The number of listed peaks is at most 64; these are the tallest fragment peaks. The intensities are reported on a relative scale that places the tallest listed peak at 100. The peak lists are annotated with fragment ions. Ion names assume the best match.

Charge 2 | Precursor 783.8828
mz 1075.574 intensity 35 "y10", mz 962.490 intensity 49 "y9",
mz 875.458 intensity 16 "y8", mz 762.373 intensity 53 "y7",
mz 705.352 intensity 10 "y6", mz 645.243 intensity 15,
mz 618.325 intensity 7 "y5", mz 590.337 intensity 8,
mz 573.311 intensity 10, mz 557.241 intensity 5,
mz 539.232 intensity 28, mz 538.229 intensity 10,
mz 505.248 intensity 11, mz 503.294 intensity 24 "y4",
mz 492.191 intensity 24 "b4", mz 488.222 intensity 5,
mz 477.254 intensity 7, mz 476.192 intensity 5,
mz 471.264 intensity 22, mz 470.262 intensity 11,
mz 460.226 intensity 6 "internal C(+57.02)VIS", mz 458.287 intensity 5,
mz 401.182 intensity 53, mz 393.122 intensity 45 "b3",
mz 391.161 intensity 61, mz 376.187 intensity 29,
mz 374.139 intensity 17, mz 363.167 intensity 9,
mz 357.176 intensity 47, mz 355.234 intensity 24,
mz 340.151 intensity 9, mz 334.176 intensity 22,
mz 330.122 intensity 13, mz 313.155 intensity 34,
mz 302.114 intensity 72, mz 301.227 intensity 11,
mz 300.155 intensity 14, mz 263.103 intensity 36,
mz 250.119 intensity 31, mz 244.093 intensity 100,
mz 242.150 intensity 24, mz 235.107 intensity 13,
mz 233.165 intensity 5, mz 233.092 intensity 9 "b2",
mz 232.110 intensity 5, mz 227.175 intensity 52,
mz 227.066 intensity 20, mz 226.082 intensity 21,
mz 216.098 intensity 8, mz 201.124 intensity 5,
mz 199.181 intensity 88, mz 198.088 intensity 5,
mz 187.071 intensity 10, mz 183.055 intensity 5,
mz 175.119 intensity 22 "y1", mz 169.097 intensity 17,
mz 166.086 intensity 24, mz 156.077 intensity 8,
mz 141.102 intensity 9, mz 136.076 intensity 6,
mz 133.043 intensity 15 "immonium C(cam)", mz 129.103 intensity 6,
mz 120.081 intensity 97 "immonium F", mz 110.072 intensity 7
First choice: (+27.99)-GFC(+57.02)VISLGSDQSIR
Posterior probability: 85%
Mods: formylation on the N-terminus and carbamidomethylation on C3 | Chemical formula: C66H107N19O23S | Theoretical neutral mass: 1565.7508 Da | Mass error: +0.2 ppm | Cleavages seen: 10 of 13 | Order taken from the database: G1-F2, Q11-I13

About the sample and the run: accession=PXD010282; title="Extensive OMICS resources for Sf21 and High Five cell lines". The study covers Spodoptera frugiperda and Trichoplusia ni. Experimental condition: strain: Sf21; material: cells; extract: tryptic peptides, high pH reversed-phase prefractionated; method: MaxQuant Andromeda peak list, HCD FTMS. Proteins were proteolysed with trypsin. Charge deconvolution was applied to those fragments whose charge was readable.